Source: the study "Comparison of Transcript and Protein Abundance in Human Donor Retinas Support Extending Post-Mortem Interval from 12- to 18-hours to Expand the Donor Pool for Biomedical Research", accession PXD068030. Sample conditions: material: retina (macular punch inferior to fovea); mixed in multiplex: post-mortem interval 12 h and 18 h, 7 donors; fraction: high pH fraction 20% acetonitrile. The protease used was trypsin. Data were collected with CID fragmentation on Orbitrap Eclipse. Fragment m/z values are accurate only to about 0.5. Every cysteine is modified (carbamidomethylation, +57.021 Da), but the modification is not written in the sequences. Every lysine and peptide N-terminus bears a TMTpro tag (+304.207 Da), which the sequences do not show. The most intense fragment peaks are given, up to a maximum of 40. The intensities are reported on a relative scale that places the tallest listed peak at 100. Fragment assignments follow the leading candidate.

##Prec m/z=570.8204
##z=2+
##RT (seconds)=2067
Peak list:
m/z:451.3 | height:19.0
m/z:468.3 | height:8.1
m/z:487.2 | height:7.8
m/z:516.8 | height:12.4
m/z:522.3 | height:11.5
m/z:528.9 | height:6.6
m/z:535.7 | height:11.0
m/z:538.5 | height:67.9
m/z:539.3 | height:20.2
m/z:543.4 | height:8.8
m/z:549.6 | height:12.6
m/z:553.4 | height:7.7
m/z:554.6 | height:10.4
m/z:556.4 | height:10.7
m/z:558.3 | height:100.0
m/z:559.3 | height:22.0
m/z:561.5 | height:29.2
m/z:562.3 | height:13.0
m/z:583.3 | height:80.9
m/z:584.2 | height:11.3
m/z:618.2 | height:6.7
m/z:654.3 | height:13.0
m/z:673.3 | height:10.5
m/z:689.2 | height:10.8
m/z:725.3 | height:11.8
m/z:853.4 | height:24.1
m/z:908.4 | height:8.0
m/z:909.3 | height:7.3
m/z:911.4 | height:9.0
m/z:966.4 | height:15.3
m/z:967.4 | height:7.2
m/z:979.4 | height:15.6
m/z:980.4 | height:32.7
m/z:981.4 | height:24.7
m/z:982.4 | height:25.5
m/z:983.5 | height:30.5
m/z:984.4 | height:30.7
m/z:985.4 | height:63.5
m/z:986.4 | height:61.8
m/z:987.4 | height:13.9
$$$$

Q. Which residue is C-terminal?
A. Arginine, i.e. R.

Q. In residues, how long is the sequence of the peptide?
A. Residue count: 7.

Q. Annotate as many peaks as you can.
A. 487.2 [y4]; 558.3 [y5]; 673.3 [y6]; 468.3 [b1]; 583.3 [b2]; 654.3 [b3]; 725.3 [b4]; 853.4 [b5]; 966.4 [b6]; 559.3 [y5 iso1]; 584.2 [b2 iso1]; 967.4 [b6 iso1]

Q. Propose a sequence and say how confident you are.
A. YDAAQLR
Probability correct: 99%
Not ruled out: none in contention

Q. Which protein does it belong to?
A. von Willebrand factor (VWF, P04275), residues 1831 to 1837.